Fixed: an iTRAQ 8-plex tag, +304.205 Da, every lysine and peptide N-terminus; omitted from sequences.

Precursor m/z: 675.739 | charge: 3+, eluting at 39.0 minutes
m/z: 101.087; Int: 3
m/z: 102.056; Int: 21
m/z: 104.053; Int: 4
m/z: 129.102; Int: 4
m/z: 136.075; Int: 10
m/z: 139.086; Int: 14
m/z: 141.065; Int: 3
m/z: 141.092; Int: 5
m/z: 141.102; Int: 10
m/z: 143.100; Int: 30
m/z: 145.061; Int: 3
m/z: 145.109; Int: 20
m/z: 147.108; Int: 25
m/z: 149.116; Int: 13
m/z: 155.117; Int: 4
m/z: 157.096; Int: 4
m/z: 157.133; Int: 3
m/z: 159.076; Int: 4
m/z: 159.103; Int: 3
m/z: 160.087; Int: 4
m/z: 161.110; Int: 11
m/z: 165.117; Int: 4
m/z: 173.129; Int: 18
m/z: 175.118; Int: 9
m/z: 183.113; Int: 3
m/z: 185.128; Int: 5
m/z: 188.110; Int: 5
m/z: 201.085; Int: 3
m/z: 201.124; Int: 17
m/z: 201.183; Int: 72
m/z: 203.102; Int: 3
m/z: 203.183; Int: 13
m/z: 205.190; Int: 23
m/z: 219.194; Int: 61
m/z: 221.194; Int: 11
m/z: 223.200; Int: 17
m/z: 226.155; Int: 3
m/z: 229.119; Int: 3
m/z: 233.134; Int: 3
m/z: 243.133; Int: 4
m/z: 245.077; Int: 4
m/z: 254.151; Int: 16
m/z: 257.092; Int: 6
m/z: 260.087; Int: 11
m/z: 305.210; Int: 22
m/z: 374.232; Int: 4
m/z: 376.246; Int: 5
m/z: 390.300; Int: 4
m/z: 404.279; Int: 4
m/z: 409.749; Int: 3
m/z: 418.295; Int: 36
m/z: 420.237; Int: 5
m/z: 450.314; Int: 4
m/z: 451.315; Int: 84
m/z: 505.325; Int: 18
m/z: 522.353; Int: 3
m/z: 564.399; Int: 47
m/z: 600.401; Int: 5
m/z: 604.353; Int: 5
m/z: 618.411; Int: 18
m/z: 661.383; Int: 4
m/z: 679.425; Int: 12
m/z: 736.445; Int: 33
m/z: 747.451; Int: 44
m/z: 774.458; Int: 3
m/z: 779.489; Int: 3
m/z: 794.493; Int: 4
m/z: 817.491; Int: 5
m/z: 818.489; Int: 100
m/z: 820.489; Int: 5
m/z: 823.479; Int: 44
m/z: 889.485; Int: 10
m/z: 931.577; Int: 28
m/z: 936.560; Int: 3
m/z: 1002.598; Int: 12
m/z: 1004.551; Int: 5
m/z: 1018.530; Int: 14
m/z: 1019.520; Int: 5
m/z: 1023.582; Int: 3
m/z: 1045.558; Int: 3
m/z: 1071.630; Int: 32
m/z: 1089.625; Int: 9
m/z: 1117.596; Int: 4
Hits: {"LSIEALASLSGDLK": 0.99}
Elemental formula: C76[13C]14H157N21[15N]2O28; Theoretical neutral mass: 2024.1979 Da; Cleavages seen: 13 of 13; Residues the ladder does not order: none
Explained peaks: 102.056 E immonium, 141.065 internal AS-H2O, 145.061 internal SG, 157.133 internal AL-CO, 159.076 internal AS, 173.129 internal SI-CO, 183.113 internal SI-H2O, 185.128 internal AL, 201.085 internal EA, 201.124 internal SI, 229.119 internal DL, 243.133 internal IE, 260.087 internal SGD, 305.210 intact tag, 390.300 a1, 418.295 b1, 451.315 y1, 505.325 b2, 564.399 y2, 600.401 b3-H2O, 604.353 y9^2, 618.411 b3, 679.425 y3, 736.445 y4, 747.451 b4, 818.489 b5, 823.479 y5, 931.577 b6, 936.560 y6, 1002.598 b7, 1023.582 y7, 1071.630 b8-H2O, 1089.625 b8
Apparently also in the isolation window: DIAGLDEVITELK [z=3] - 661.383 b4, 774.458 b5, 889.485 b6, 1018.530 b7, 1117.596 b8

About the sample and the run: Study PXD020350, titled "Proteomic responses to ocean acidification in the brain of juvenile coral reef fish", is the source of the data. Sample source (organism): Acanthochromis polyacanthus. Experimental condition: material: whole brain; time: juvenile, 5 weeks old; extract: protein, tryptic peptides, SCX fractionated; mixed channels: control and elevated CO2 (short-term, long-term, inter-generational) for sensitive and tolerant parental phenotypes. The enzyme used for digestion was trypsin. Spectra were acquired on Q Exactive HF.